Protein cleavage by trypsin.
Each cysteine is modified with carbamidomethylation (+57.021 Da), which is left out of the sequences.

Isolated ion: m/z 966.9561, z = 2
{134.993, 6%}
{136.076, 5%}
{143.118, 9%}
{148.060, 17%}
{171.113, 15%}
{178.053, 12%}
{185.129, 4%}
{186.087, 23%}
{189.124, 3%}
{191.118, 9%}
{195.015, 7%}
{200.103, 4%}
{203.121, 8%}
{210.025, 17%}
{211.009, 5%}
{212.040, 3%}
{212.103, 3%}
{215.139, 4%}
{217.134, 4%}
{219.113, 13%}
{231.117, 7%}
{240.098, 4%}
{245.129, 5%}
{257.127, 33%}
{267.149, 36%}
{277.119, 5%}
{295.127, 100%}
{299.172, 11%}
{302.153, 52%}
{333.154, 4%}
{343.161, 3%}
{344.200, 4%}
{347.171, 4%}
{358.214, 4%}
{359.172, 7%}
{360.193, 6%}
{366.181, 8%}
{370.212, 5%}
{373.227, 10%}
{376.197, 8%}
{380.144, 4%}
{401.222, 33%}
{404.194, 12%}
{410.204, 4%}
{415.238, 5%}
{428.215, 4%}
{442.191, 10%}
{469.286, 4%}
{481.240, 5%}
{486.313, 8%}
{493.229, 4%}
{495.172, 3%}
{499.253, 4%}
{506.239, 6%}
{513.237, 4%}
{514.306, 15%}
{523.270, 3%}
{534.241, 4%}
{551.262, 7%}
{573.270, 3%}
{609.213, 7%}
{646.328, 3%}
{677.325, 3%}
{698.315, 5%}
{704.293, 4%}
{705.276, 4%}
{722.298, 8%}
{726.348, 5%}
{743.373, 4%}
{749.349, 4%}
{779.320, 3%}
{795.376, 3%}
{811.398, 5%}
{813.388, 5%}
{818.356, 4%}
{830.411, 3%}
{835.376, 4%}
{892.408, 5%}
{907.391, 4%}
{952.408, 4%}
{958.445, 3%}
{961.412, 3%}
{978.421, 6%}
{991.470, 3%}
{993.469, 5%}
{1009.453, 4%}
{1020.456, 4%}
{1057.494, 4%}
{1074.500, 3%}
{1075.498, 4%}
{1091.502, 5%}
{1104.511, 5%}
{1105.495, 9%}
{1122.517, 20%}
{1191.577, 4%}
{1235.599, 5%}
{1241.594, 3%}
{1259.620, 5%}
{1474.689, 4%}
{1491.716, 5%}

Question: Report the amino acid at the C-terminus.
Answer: Glutamate, i.e. E.

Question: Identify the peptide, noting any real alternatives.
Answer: GIMVLNDSYEIGQAFFE
Estimated confidence: 99%
Other possibilities: none

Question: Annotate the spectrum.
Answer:
- 136.076: Y immonium
- 143.118: a2+
- 148.060: y1+
- 171.113: b2+
- 186.087: GQ internal
- 191.118: AF-CO internal
- 200.103: QA internal
- 203.121: MV-CO internal
- 219.113: AF internal
- 231.117: MV internal
- 257.127: GQA internal
- 277.119: y2-H2O+
- 295.127: y2+
- 299.172: IGQ internal
- 302.153: b3+
- 343.161: LND internal
- 344.200: IMV internal
- 347.171: QAF internal
- 366.181: AFF internal
- 370.212: IGQA internal
- 373.227: a4+
- 380.144: SYE internal
- 401.222: b4+
- 404.194: GQAF internal
- 428.215: EIGQ internal
- 486.313: a5+
- 493.229: SYEI internal
- 495.172: DSYE internal
- 513.237: y4+
- 514.306: b5+
- 698.315: y6+
- 726.348: b7-NH3+
- 743.373: b7+
- 811.398: y7+
- 813.388: b8-NH3+
- 830.411: b8+
- 958.445: p-NH3++
- 993.469: b9+
- 1104.511: b10-H2O+
- 1105.495: b10-NH3+
- 1122.517: b10+
- 1235.599: b11+
- 1474.689: b14-NH3+
- 1491.716: b14+

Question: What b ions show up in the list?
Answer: b2, b3, b4, b5, b7, b8, b9, b10, b11 and b14.

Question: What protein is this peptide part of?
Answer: tRNA-binding domain-containing protein (pheT_3, A0A0Z0XGB4), residues 196 to 212 (shared; other genes: 5).

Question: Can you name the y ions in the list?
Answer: y1, y2, y4, y6 and y7.

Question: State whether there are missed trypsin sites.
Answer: The peptide contains none.